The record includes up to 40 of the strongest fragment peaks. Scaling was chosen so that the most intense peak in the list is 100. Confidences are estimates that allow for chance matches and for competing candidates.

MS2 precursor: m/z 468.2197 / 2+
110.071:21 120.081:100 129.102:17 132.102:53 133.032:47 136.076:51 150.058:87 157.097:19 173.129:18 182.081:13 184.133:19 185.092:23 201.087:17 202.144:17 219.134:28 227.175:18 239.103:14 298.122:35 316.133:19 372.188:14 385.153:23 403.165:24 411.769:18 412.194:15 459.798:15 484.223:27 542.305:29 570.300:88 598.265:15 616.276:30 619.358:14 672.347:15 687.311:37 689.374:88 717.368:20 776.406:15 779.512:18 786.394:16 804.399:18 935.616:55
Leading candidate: SPMSVNAVM (prob. 99%)
Modifications: none | Chemical formula: C38H66N10O13S2 | Calculated monoisotopic mass: 934.4252 Da | Error: -0.4 ppm | Share of listed intensity explained: 29% | Bonds covered: 6 of 8 | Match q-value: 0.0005 | From protein: T-complex protein 1 subunit delta (CCT4, P50991) | Species: Homo sapiens | Precursor neutral mass: 934.425 Da | Stretches of unproven order: S1-P2, V5-N6
Annotation: 150.058 [y1] | 185.092 [b2] | 316.133 [b3] | 403.165 [b4] | 616.276 [b6] | 687.311 [b7] | 298.122 [b3-H2O] | 385.153 [b4-H2O] | 484.223 [b5-H2O] | 598.265 [b6-H2O] | 157.097 [a2] | 372.188 [int. SVNA]

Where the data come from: The specimen is from Homo sapiens. Experimental condition: material: lung tumor tissue; clinical group: non-small cell lung carcinoma; extract: MHC class I immunoprecipitation (W6/32), eluted peptides. Prep note: protease digestion skipped. Acquisition was done on orbitrap.